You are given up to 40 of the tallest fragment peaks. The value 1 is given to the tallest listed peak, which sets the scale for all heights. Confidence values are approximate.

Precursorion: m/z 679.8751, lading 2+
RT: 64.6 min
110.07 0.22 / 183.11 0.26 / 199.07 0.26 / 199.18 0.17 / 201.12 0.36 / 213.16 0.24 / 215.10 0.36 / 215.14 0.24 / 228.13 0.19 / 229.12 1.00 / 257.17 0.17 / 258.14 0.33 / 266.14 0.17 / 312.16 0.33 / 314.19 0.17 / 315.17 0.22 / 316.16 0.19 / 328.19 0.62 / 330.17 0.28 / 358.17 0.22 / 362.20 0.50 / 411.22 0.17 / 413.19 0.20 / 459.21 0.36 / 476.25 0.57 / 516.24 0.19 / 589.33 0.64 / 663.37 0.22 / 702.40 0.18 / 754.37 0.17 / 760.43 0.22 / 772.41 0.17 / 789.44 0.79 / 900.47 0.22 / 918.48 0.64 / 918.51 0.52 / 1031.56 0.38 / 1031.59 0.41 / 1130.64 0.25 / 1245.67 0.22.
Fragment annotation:
201.12: a2
213.16: int VL
215.10: int DV
228.13: int LN
229.12: b2
258.14: y2-NH3
328.19: b3
362.20: y3
459.21: y4-NH3
476.25: y4
589.33: y5
772.41: y7-NH3
789.44: y7
900.47: y8-H2O
918.48: y8
1031.56: y9
1130.64: y10
1245.67: y11
First choice: LDVLESLLNSQK (99%)
Theoretical neutral mass: 1357.7453 Da
Backbone bonds with an ion: 8 of 11
Residues whose order the peaks leave open: S6-L7, S10-K12

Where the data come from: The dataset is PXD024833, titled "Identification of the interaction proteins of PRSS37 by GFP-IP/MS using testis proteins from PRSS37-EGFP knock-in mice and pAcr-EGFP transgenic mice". Derived from Mus musculus. The sample: material: testis; genotype: PRSS37-EGFP knock-in heterozygous; extract: anti-GFP immunoprecipitation. Proteins were subjected to digestion with trypsin. Measured on TripleTOF 5600.